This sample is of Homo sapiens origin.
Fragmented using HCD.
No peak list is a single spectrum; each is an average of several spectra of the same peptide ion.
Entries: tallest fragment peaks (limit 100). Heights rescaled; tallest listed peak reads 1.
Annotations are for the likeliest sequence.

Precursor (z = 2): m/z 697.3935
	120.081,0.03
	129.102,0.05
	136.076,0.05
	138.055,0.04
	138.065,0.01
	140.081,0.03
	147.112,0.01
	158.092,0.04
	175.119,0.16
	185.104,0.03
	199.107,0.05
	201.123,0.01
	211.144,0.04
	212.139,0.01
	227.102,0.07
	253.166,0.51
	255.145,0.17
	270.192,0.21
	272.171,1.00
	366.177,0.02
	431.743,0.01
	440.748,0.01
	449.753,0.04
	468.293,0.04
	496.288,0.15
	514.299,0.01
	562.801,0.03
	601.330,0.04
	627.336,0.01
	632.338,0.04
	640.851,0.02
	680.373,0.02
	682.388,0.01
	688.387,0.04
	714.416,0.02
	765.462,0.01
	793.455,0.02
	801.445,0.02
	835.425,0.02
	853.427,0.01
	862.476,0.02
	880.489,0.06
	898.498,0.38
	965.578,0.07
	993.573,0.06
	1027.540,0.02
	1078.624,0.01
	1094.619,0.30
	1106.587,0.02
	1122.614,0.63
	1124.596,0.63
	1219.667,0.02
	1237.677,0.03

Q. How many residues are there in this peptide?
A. Length: 12 residues.

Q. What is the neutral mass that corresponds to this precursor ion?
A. 1392.772 Da, calculated as (m/z − 1.00728) × 2.

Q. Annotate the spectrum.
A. 158.092 = y1-NH3, 175.119 = y1, 199.107 = int PE-CO, 201.123 = int SI, 227.102 = int PE, 253.166 = b2-NH3, 255.145 = y2-NH3, 270.192 = b2, 272.171 = y2, 431.743 = b8-H2O 2+, 440.748 = b8 2+, 449.753 = y8 2+, 468.293 = a4, 496.288 = b4, 514.299 = y4, 562.801 = y10 2+, 601.330 = y5, 627.336 = int PSISLE, 632.338 = y11-NH3 2+, 640.851 = y11 2+, 680.373 = b6, 688.387 = parent-H2O 2+, 714.416 = y6, 765.462 = a7, 793.455 = b7, 801.445 = y7, 862.476 = b8-H2O, 880.489 = b8, 898.498 = y8, 965.578 = a9, 993.573 = b9, 1027.540 = y9, 1094.619 = a10, 1106.587 = y10-H2O, 1122.614 = b10, 1124.596 = y10, 1219.667 = b11

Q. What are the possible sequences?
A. LRPEPSISLEPR (99%)

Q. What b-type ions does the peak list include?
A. b2, b4, b6, b7, b8, b9, b10 and b11.

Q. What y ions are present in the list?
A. y1, y2, y4, y5, y6, y7, y8, y9, y10 and y11.

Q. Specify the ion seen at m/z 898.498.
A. The signal at m/z 898.498 is annotated y8: the last 8 residues (PSISLEPR), charge 1+.

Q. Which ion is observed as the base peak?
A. Identity of m/z 272.171: y2 - the last 2 residues (PR), charge 1+.